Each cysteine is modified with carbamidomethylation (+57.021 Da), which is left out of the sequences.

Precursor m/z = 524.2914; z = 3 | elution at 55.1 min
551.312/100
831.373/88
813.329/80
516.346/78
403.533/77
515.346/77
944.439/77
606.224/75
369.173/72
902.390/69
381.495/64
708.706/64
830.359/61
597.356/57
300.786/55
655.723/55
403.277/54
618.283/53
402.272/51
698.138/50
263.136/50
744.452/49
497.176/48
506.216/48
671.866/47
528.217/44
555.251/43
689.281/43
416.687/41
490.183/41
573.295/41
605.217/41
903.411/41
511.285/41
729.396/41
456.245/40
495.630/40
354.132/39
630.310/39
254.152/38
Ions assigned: y4 402.272 | y5 515.346 | b5 551.312 | y12-H2O²⁺ 671.866 | y13²⁺ 729.396
Assignment: LPKPDYNDLLAAIK, 0.90
Formula: C73H119N17O21
Calculated mass: 1569.8766 Da
Precursor error: -15.4 ppm
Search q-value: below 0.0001

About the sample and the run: Sample details: organism: Macaca fascicularis; material: sperm. The protease used was trypsin. The spectra were recorded on timsTOF Pro.